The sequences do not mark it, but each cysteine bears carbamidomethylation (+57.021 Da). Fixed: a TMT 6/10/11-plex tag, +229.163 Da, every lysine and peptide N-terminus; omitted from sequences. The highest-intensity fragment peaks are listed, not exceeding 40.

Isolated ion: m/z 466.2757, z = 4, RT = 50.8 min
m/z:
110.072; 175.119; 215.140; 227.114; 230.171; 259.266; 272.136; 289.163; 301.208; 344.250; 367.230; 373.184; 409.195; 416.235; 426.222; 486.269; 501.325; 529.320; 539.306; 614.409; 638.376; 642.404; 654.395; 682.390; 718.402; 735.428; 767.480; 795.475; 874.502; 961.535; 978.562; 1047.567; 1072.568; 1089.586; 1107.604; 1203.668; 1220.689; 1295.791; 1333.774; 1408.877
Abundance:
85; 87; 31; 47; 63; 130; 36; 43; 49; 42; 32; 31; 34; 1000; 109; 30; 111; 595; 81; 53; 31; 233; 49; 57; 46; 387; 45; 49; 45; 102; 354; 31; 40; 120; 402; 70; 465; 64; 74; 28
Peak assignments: y1 = 175.12 | y2 = 289.16 | y3 = 426.22 | y4 = 539.31 | y5 = 638.38 | y6 = 735.43 | y8 = 978.56 | y9 = 1107.60 | y10 = 1220.69 | y11 = 1333.77 | b1 = 301.21 | b2 = 416.24 | b3 = 529.32 | b4 = 642.40 | y2-NH3 = 272.14 | y3-NH3 = 409.20 | y6-NH3 = 718.40 | y7-NH3 = 874.50 | y8-NH3 = 961.54 | y9-H2O = 1089.59 | y10-NH3 = 1203.67 | a3 = 501.33 | a4 = 614.41 | internal-ESR = 373.18 | internal-IESR = 486.27 | imm. H = 110.07 | tag ion = 230.17
Best match: ADLLIESRPVLHNR (confident)
Modified residues: only the fixed ones
Calculated mass: 1861.0737 Da
Error: +0.0 ppm
Explained intensity: 88%
Cleavages seen: 12 of 13
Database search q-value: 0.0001
Protein match: Shikimate kinase (aroK, P37944)
Measured neutral mass: 1861.074 Da
Order not shown by the fragments: S7-R8

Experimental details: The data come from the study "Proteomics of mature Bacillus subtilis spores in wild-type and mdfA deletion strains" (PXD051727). The sample originates from Bacillus subtilis PY79. Conditions of this sample: strain: PY79; material: mature spores; extract: high pH reversed-phase peptide fraction; fraction: 5. Digestion was done with trypsin. Measured on Orbitrap Fusion.